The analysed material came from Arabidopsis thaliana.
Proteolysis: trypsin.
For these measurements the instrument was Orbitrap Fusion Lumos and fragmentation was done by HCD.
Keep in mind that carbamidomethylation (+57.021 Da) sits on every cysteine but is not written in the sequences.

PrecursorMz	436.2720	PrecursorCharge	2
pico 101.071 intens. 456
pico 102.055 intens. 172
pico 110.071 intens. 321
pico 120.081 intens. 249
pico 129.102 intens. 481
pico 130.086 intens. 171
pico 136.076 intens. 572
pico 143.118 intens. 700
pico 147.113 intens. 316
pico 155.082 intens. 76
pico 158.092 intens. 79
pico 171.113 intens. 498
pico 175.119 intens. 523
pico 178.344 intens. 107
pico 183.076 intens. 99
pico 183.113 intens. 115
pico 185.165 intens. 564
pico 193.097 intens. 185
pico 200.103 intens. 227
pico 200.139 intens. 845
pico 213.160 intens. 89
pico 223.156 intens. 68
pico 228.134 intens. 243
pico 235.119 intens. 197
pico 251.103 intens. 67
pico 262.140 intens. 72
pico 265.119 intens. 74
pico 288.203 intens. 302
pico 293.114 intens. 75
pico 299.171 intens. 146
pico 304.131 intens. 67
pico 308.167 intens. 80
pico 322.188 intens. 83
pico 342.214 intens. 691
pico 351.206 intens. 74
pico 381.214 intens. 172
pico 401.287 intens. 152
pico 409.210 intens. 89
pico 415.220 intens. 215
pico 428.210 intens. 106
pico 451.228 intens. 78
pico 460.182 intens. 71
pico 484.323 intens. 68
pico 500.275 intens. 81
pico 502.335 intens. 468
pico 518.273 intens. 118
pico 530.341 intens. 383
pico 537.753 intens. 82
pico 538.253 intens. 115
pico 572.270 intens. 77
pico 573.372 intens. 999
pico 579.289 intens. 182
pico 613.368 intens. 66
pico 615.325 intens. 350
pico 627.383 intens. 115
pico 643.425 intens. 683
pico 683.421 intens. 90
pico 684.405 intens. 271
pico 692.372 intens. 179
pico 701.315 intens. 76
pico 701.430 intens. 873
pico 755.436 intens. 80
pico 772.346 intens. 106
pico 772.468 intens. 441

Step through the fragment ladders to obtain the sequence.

With a charge of 2+, the precursor at m/z 436.2720 amounts to 870.529 Da as a neutral molecule.

y ladder from the C-terminus, baseline water + proton = 19.018:
y1 175.119: +156.101 = R
y2 288.203: +113.084 = L/I
y3 401.287: +113.084 = L/I
y4 502.335: +101.048 = T
y5 573.372: +71.037 = A
y6 701.430: +128.058 = Q
y7 772.468: +71.038 = A
Interval from the last y ion to the full peptide (MH+): 99.07 = V

The b series is read from the N-terminus and starts from a proton (1.007):
b2 171.113: +170.106 = a mass that would fit A + V, or G + L/I
b3 299.171: +128.058 = Q

VAQATILR, calculated mass 870.529 Da, is the peptide that was matched. Caveat: nothing in these steps tells L from I.

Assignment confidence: near certain
Ions assigned: {"175.119": "y1 +R", "288.203": "y2 +L", "401.287": "y3 +I", "502.335": "y4 +T", "573.372": "y5 +A", "701.430": "y6 +Q", "772.468": "y7 +A", "171.113": "b2 +VA", "299.171": "b3 +Q", "158.092": "y1-17", "484.323": "y4-18", "683.421": "y6-18", "684.405": "y6-17", "342.214": "y6-18^2+", "755.436": "y7-17", "143.118": "a2", "200.103": "int AQ", "101.071": "imm(Q)"}